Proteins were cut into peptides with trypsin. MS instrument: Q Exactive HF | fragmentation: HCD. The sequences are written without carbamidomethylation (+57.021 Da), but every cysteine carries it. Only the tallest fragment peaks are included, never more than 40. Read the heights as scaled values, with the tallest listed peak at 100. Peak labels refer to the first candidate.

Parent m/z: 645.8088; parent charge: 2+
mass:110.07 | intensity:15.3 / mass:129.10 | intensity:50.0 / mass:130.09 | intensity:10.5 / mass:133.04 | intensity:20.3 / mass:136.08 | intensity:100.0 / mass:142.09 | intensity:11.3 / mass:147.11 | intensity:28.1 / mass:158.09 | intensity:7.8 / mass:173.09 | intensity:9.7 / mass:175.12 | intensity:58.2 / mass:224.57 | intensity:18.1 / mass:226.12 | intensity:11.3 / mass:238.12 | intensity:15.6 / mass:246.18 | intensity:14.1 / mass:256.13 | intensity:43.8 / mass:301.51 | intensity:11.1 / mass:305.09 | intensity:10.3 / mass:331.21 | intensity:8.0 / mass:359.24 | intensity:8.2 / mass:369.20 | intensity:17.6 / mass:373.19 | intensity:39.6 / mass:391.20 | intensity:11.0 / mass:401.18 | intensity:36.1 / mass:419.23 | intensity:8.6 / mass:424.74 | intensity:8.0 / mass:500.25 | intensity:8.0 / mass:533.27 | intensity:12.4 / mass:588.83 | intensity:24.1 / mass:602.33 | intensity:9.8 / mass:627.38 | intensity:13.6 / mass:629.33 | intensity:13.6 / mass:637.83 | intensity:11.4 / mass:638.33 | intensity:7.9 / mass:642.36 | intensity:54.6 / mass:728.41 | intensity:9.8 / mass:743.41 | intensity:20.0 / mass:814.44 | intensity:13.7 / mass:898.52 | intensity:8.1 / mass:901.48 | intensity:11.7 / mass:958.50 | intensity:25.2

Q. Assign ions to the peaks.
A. 133.04 is immonium C(cam), 158.09 is y1-NH3, 173.09 is b2, 175.12 is y1, 238.12 is int(TPG-H2O), 256.13 is int(TPG), 305.09 is int(CGS), 359.24 is y3, 642.36 is y6, 743.41 is y7, 814.44 is y8, 901.48 is y9, 958.50 is y10

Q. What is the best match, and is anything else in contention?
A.
  ATCGSATPGELAR (confidence 0.99)

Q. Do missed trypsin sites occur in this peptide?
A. There are none.